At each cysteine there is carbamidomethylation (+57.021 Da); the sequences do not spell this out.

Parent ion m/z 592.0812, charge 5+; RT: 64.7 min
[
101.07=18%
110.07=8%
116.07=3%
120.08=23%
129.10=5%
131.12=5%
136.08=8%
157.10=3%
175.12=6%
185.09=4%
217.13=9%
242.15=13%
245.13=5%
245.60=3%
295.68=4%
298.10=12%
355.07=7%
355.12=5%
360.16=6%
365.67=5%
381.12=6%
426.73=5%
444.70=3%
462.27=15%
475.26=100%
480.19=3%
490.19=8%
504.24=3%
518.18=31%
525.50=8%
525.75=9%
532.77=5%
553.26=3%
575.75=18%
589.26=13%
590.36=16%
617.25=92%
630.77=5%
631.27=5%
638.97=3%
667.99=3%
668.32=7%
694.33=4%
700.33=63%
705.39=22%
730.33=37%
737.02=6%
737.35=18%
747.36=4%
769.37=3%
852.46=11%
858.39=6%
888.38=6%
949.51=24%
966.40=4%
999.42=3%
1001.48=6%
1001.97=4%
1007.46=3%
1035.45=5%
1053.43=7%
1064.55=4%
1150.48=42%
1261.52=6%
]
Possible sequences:
* HCGYVLQPSTMRDEAFDPFDKSSLR (99%)
Mods: only the fixed ones | Chemical formula: C128H194N36O41S2 | Bonds covered: 15 of 24 | Residues whose order the peaks leave open: H1-C2, T10-F16, S22-L24
Peak annotations:
101.07 imm Q
110.07 imm H
120.08 imm F
136.08 imm Y
157.10 int(PS-CO)
175.12 y1
185.09 int(PS)
217.13 int(PF-CO)
242.15 int(LQ)
245.13 int(PF)
295.68 y5++
298.10 b2
355.12 b3
360.16 int(FDP)
365.67 b6++
381.12 int(CGY)
426.73 y7++
462.27 y4
475.26 y8++
490.19 a4
518.18 b4
532.77 y9++
589.26 a5
590.36 y5
617.25 b5
638.97 y16+++
667.99 y17+++
700.33 y18+++
705.39 y6
730.33 b6
852.46 y7
858.39 b7
949.51 y8
1001.48 y17++

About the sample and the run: Organism(s): Homo sapiens. Experimental condition: extract: whole proteome; method: triplex SILAC (light/medium/heavy), basic reversed-phase fractionation, Q Exactive; silac mix: light DMSO, medium lenalidomide 1 uM, heavy lenalidomide 10 uM; fraction: 09. Protein digestion was performed with trypsin. Which fragmentation method? HCD.